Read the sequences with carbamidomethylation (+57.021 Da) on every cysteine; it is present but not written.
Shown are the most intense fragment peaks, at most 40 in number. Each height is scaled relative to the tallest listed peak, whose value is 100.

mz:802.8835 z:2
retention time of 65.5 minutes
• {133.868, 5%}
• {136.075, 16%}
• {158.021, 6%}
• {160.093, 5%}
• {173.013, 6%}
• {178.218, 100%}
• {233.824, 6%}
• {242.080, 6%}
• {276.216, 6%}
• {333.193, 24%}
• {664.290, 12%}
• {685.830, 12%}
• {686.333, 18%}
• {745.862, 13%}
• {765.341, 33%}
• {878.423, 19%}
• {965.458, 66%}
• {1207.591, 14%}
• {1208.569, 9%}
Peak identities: {"333.19": "y(2) +WK", "664.29": "y(5) +TDD", "765.34": "y(6) +T", "878.42": "y(7) +I", "965.46": "y(8) +S", "1207.59": "y(9) +K[GG]", "685.83": "y(10)++ +Y", "136.08": "Y immonium", "686.33": "y(10)++ M+1"}
Proposed peptide: FSYK[GG]SITTDDWK
Confidence in the match: near certain
Mods: a diglycine remnant of ubiquitin on K4
Elemental formula: C73H105N17O24
Theoretical neutral mass: 1603.7518 Da
Matched intensity: 57%
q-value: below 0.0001
Source protein: Leukotriene A-4 hydrolase (LTA4H, P09960)
Precursor neutral mass: 1603.752 Da
Residues whose order the peaks leave open: F1-S2, T8-D10, W11-K12

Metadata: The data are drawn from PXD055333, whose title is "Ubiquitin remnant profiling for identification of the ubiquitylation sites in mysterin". The analysed material came from Homo sapiens. Experimental condition: strain: HEK293T; material: cells; extract: K-ε-GG ubiquitin remnant peptide enrichment. The digest was prepared with trypsin. Instrument used: Orbitrap Fusion Lumos. Fragmentation used: HCD.